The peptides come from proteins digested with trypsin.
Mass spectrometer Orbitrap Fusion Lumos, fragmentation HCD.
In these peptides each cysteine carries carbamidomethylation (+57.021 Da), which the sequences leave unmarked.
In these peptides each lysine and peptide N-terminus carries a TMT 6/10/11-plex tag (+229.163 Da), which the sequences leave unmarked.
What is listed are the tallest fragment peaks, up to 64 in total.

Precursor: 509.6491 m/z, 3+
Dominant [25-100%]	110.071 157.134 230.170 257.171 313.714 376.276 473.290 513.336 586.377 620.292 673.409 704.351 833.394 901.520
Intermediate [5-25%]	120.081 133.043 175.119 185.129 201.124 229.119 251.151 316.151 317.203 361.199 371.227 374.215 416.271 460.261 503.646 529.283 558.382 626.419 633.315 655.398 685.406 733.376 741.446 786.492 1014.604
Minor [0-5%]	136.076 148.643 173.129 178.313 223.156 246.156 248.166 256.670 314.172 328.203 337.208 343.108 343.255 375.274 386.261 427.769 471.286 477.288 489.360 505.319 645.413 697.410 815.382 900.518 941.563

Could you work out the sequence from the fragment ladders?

Precursor record: m/z 509.6491 | charge 3+ | neutral mass 1525.925 Da.

Beginning at water plus a proton (19.018), read the y ions from the C-terminus:
y1 376.276: +357.258 = K(+229.16)
y2 513.336: +137.060 = H
y3 626.419: +113.083 = L/I
y4 741.446: +115.027 = D
y6 941.563: +200.117 = possibly L/I + S, or T + V
Step from the final y ion to the whole peptide (MH+): 585.37 = a stretch of undetermined residues

For the b series, read from the N-terminus and start from a proton (1.007):
b1 317.203: +316.196 = S with the terminal +229.16
b2 416.271: +99.068 = V
b3 473.290: +57.019 = G
b4 586.377: +113.087 = L/I
b5 673.409: +87.032 = S
b6 786.492: +113.083 = L/I
b7 901.520: +115.028 = D
b8 1014.604: +113.084 = L/I
Gap between the last b ion and the whole peptide (MH+, less water): 494.32 = possibly H + K(+229.16)

It matches SVGLSLDLHK, which is 1525.923 Da by calculation. Telling L from I takes more than these masses.

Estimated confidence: 99%
Annotated peaks:
mz,ion
110.071,immonium H
173.129,internal LS-CO
201.124,internal LS
223.156,internal LH-CO
229.119,internal LD
230.170,cleaved tag
251.151,internal LH
257.171,y2^2
313.714,y3^2
316.151,internal SLD
317.203,b1
371.227,y4^2
376.276,y1
416.271,b2
427.769,y5^2
471.286,y6^2
473.290,b3
503.646,p-H2O^3
513.336,y2
558.382,a4
586.377,b4
626.419,y3
645.413,a5
655.398,b5-H2O
673.409,b5
741.446,y4
786.492,b6
901.520,b7
941.563,y6
1014.604,b8